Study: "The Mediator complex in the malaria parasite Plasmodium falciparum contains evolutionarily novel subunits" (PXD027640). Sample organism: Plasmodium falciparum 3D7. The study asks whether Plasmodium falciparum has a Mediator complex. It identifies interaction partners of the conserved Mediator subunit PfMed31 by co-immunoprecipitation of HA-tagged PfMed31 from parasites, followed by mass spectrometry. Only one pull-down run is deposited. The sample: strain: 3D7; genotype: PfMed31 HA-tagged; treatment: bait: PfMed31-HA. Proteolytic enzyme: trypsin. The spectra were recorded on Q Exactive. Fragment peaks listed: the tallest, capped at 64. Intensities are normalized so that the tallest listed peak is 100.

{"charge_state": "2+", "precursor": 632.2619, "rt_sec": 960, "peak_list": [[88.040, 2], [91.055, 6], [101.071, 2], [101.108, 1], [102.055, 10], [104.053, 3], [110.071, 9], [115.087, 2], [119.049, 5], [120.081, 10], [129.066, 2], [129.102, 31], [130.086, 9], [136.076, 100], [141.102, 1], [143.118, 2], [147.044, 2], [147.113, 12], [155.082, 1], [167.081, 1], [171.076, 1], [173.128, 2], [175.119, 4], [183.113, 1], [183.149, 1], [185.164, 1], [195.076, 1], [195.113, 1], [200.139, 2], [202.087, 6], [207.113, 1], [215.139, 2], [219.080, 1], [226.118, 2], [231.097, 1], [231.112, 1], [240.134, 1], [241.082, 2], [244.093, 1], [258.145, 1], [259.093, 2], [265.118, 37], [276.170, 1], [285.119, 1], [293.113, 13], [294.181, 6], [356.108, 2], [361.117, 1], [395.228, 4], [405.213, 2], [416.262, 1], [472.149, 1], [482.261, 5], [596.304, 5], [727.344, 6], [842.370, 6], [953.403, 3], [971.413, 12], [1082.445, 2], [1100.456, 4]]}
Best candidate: YEEDMNSTFK - near certain
Elemental formula: C54H78N12O21S; Monoisotopic mass: 1262.5125 Da; Share of listed intensity explained: 80%; From protein: Mediator of RNA polymerase II transcription subunit 14 (PF3D7_0709300, Q8IBZ6); Neutral mass: 1262.509 Da; Residues whose order the peaks leave open: none
Fragment ions: 88.040 = imm(D), 101.108 = imm(K), 102.055 = imm(E), 104.053 = imm(M), 120.081 = imm(F), 129.102 = y1-18, 130.086 = y1-17, 136.076 = imm(Y), 147.113 = y1, 231.097 = int. EE-28, 241.082 = int. EE-18, 259.093 = int. EE, 265.118 = a2, 276.170 = y2-18, 293.113 = b2, 294.181 = y2, 361.117 = int. DMN, 395.228 = y3, 482.261 = y4, 596.304 = y5, 727.344 = y6, 842.370 = y7, 953.403 = y8-18, 971.413 = y8, 1082.445 = y9-18, 1100.456 = y9